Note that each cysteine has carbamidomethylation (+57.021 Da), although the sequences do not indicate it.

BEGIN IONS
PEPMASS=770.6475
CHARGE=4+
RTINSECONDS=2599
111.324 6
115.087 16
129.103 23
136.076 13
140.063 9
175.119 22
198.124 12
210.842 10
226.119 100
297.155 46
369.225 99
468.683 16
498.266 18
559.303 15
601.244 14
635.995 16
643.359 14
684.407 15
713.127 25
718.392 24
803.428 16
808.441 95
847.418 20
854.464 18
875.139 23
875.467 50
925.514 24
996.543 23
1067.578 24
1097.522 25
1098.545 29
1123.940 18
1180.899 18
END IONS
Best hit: DDPQAEPQAPGRPTAPGLAAAAAADKLEPPR picked at isotope +1, probability 90%
Modifications: none
Formula: C132H212N40O45
Calculated monoisotopic mass: 3077.5530 Da
Bonds covered: 9 of 30
Protein match: Protein FAM8A1 (FAM8A1, Q9UBU6)
Residues: 41-71
Matched peaks: 175.119 y1, 226.119 int APG, 297.155 int PQA, 369.225 y3, 498.266 y4, 808.441 y25^3, 854.464 y7, 875.139 y27^3, 875.467 y27^3 13C, 925.514 y8, 996.543 y9, 1067.578 y10

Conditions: Sample species: Homo sapiens. The protein sample was treated with trypsin for digestion. Spectra were acquired by HCD fragmentation.